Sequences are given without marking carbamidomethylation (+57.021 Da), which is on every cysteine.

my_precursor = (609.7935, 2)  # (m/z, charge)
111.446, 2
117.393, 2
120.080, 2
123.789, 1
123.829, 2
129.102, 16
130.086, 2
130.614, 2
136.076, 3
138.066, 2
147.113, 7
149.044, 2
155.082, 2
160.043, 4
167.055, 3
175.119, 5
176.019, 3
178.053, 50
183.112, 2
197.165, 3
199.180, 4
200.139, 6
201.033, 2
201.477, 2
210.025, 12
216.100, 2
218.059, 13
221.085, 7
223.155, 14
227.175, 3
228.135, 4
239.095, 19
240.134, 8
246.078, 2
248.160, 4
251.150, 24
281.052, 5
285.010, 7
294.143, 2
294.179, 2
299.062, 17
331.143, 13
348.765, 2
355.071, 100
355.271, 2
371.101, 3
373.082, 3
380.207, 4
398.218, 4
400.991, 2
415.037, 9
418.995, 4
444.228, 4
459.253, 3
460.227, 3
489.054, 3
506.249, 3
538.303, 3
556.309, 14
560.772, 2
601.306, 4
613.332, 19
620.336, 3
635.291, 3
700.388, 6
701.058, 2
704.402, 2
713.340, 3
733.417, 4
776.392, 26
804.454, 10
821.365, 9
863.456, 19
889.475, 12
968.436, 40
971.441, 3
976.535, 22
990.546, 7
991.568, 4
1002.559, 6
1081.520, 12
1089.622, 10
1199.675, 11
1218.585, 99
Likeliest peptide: HLFWEEETK
Confidence in the match: 0.99
Monoisotopic mass: 1217.5717 Da
Precursor error: +0.6 ppm
Intensity explained: 31%
Backbone bonds with an ion: 7 of 8
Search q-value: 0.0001
Protein match: Protein LTV1 homolog (Ltv1, Q6NSQ7)
Position in protein: 224-232
Residues whose order the peaks leave open: none
Assignments: [(120.08, "imm(F)"), (129.10, "y1-H2O"), (130.09, "y1-NH3"), (147.11, "y1"), (223.16, "a2"), (248.16, "y2"), (251.15, "b2"), (380.21, "b3-H2O"), (398.22, "b3"), (506.25, "y4"), (635.29, "y5"), (713.34, "b5"), (821.37, "y6"), (968.44, "y7"), (1081.52, "y8"), (1218.59, "prec")]

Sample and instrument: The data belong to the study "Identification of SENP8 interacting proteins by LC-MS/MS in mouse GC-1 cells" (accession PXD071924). The biological source of the sample is Mus musculus. Recorded for this sample: strain: GC-1 spermatogonial cell line; material: cell lysate; genotype: Flag-SENP8 overexpression; extract: anti-Flag immunoprecipitation, in-gel digest. Digestion protease: trypsin. Note that the instrument was Orbitrap Fusion Lumos. Processing: isotope clusters collapsed and converted to charge 1; other peaks left as measured.